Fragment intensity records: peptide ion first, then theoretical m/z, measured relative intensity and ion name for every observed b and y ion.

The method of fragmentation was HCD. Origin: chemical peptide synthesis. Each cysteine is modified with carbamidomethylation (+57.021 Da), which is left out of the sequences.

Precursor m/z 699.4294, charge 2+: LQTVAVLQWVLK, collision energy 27
[1156.709 100] = y10
[956.593 70] = y8
[242.150 59] = b2
[786.487 35] = y6
[1055.661 33] = y9
[885.556 32] = y7
[343.198 22] = b3
[673.403 15] = y5
[545.345 12] = y4
[260.197 8] = y2
[147.113 6] = y1
[359.265 4] = y3
[612.372 4] = b6
[513.303 4] = b5
[442.266 4] = b4
[642.887 3] = y11++
[725.456 2] = b7
[1039.594 2] = b9
[853.514 1] = b8
[1284.767 1] = y11
[528.334 1] = y9++

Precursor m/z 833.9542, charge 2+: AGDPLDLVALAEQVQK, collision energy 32
[886.499 100] = y8
[985.568 60] = y9
[702.378 47] = y6
[815.462 39] = y7
[682.341 32] = b7
[1213.679 30] = y11
[1098.652 24] = y10
[781.409 22] = b8
[631.341 21] = y5
[569.257 21] = b6
[374.240 16] = y3
[454.230 16] = b5
[502.298 16] = y4
[275.171 13] = y2
[852.446 11] = b9
[341.146 11] = b4
[244.093 10] = b3
[712.411 9] = y13++
[147.113 7] = y1
[1326.763 7] = y12
[965.530 5] = b10
[1423.816 3] = y13
[129.066 3] = b2
[1036.567 2] = b11
[798.436 2] = y15++

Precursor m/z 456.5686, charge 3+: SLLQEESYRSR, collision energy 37
[584.291 100] = y9++
[527.749 56] = y8++
[463.720 25] = y7++
[201.123 24] = b2
[334.677 21] = y5++
[399.199 17] = y6++
[175.119 14] = y1
[262.151 11] = y2
[926.433 7] = y7
[797.390 6] = y6
[668.347 5] = y5
[640.833 3] = y10++
[291.161 3] = y4++
[581.315 2] = y4
[418.252 1] = y3
[314.207 1] = b3

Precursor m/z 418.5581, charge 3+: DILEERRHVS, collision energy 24
[513.278 100] = y8++
[456.749 9] = b7++
[229.118 5] = b2
[106.050 3] = y1
[574.812 3] = b9++
[392.215 3] = y6++
[569.820 3] = y9++
[525.278 2] = b8++
[327.693 2] = y5++

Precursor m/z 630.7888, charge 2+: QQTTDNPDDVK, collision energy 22
[573.288 100] = y5
[687.331 75] = y6
[1004.453 73] = y9
[903.405 68] = y8
[802.358 51] = y7
[246.181 33] = y2
[147.113 30] = y1
[257.124 28] = b2

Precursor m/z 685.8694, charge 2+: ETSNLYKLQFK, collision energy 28
[826.482 100] = y6
[570.824 77] = y9++
[294.181 59] = y2
[535.324 47] = y4
[621.348 45] = y10++
[663.419 43] = y5
[1140.641 35] = y9
[939.566 34] = y7
[147.113 31] = y1
[422.240 23] = y3
[545.257 22] = b5
[1077.557 20] = b9
[1053.609 20] = y8
[231.098 17] = b2
[949.499 16] = b8
[432.173 14] = b4
[527.308 13] = y8++
[1224.626 12] = b10
[708.320 7] = b6
[470.287 6] = y7++
[836.415 3] = b7
[539.282 2] = b9++

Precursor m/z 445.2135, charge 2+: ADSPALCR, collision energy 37
[519.271 100] = y4
[616.324 67] = y5
[448.234 54] = y3
[308.665 43] = y5++
[175.119 42] = y1
[187.071 37] = b2
[703.356 22] = y6
[335.150 21] = y2
[818.383 4] = y7